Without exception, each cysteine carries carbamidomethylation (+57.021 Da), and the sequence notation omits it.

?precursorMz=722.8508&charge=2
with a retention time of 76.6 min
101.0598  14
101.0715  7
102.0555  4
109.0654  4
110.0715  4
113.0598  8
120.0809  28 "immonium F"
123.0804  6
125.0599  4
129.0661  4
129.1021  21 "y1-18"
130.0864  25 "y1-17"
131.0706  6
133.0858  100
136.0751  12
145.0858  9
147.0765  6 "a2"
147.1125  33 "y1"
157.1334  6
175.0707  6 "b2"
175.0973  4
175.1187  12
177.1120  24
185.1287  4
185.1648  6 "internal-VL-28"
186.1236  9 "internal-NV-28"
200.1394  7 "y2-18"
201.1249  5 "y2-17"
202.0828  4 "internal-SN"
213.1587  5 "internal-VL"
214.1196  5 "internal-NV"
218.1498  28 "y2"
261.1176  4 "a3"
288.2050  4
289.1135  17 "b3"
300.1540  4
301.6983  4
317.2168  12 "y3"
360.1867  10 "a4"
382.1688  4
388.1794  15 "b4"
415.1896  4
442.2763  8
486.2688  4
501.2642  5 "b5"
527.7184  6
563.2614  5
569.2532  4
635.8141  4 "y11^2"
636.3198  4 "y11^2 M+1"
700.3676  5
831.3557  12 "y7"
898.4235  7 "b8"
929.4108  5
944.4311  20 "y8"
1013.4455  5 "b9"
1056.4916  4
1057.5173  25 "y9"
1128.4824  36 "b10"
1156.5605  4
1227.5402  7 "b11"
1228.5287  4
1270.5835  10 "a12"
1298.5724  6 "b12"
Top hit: SSNVLLFDDDVAK with a sodium ion in place of a proton (+21.982 Da) (unlocalised)
How sure: 90%
Observed mass: 1443.687 Da

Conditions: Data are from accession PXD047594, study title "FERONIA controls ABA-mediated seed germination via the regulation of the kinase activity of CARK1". Source species: Arabidopsis thaliana. Recorded for this sample: material: immunoprecipitated protein; extract: immunoprecipitation, tryptic digest. Enzyme: trypsin. MS instrument: Q Exactive HF | fragmentation: HCD.